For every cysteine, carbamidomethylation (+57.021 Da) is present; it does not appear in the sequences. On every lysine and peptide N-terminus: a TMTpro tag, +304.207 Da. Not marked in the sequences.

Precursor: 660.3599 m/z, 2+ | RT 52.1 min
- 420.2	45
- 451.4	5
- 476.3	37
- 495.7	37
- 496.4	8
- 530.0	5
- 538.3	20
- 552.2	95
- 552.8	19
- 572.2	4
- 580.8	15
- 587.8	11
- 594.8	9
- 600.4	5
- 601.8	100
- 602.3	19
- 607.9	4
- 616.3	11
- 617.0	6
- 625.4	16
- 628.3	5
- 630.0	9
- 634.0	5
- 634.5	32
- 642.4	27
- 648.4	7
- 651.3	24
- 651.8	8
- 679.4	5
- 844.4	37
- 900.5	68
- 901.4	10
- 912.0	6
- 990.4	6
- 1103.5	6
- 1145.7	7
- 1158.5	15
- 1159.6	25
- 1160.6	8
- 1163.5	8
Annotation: 476.3 is y4, 900.5 is y8, 420.2 is b1, 616.3 is b3, 844.4 is b5, 1145.7 is b8, 651.3 is parent-H2O++, 901.4 is y8 13C
Interpretation: DPVLDTAER
How sure: 95%
Lower-ranked matches: none
Theoretical neutral mass: 1318.7053 Da | Share of listed intensity explained: 30% | Cleavages seen: 4 of 8 | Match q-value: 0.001 | From protein: Putative ABC transporter integral membrane protein (KY5_0645, A0A291Q2B4) | Species: Streptomyces formicae

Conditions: Species of origin: Streptomyces formicae. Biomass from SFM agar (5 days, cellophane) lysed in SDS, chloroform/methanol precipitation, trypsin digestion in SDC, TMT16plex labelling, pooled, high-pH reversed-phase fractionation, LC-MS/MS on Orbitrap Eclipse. Experimental condition: material: whole-cell biomass; medium: SFM agar; time: 5 days growth. Digested with trypsin. MS instrument: Orbitrap Eclipse | fragmentation: CID. Expect fragment mass errors of up to 0.5 m/z.